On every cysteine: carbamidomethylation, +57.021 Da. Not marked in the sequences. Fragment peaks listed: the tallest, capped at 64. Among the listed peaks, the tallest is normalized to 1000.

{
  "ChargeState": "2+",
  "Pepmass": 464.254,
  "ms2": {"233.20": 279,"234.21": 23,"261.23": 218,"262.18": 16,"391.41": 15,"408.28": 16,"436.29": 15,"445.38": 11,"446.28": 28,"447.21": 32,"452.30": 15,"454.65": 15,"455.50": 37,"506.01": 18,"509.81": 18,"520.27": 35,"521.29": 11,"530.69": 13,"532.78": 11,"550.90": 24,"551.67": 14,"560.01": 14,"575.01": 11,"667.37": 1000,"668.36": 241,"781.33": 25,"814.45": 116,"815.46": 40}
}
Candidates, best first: {"IFFEMLK": 0.99}
Molecular formula: C46H70N8O10S
Theoretical neutral mass: 926.4936 Da
Explained intensity: 87%
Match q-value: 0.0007
Neutral mass: 926.493 Da
Ions assigned: y4 at 520.27; y5 at 667.37; y6 at 814.45; b2 at 261.23; b5 at 668.36; b6 at 781.33; a2 at 233.20; prec-18^2+ at 455.50; y4 isotope at 521.29; y6 isotope at 815.46

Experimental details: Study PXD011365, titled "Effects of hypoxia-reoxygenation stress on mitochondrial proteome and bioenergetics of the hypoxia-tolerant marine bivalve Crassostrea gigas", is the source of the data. Sample organism: Magallana gigas. Recorded for this sample: material: gill mitochondria; extract: phosphoprotein-enriched mitochondrial proteins. Digest: trypsin. Low-resolution MS/MS; allow 0.5 m/z on fragment masses.